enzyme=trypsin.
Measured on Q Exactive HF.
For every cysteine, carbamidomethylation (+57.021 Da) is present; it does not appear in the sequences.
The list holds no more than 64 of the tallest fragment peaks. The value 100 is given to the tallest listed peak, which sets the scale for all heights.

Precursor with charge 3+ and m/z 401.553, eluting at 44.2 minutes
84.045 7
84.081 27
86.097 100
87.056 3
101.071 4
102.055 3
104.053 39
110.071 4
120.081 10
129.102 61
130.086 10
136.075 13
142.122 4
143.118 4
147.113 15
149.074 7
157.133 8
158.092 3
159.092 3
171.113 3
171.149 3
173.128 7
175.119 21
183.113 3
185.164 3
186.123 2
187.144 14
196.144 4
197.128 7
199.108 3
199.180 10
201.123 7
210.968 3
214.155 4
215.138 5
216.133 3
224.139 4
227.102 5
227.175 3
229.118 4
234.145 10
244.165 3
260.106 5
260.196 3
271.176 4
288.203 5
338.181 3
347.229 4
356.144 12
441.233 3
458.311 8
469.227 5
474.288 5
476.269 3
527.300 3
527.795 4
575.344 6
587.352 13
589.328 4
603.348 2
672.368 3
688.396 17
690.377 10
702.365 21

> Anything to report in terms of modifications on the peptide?
No modification to report.

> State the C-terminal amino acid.
Residue: lysine (K).

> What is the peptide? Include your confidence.
MQLKPEEISK
P(correct): 0.99

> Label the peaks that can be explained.
86.097 is Imm-L/I, 129.102 is y1-H2O, 104.053 is Imm-M, 84.081 is Imm-K-NH3, 702.365 is y6, 147.113 is y1, 356.144 is PEE internal, 234.145 is y2, 130.086 is y1-NH3, 84.045 is Imm-E-H2O, 469.227 is PEEI internal, 260.106 is b2, 347.229 is y3, 101.071 is Imm-Q, 527.795 is y9-NH3^2+, 102.055 is Imm-E, 476.269 is y4, 216.133 is y2-H2O, 527.300 is y9-H2O^2+

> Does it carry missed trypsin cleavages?
No missed cleavages.

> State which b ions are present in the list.
b2.